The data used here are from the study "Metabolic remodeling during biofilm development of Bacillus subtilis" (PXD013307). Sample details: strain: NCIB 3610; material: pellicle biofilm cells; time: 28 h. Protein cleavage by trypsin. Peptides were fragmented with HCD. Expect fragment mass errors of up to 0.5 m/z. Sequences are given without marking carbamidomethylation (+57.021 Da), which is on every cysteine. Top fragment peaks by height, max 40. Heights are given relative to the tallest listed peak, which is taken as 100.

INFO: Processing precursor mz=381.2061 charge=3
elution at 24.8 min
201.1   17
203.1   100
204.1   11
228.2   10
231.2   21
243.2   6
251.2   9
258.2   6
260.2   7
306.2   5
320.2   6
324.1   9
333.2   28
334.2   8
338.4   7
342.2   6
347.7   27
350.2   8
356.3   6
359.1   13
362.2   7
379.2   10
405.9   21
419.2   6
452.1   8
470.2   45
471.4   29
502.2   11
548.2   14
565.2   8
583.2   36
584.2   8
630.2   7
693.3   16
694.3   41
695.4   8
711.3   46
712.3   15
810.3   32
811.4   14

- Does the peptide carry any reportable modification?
  None to report.

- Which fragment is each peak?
  201.1  b2
258.2  y2-18
333.2  y3
356.3  y6^2
405.9  y7^2
452.1  y4-18
470.2  y4
583.2  y5
584.2  y5+i
711.3  y6
712.3  y6+i
810.3  y7
811.4  y7+i

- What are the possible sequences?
  TVMVQLHGEK
Probability correct: 99%

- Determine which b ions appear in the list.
  b2.

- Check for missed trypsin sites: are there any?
  No site was missed.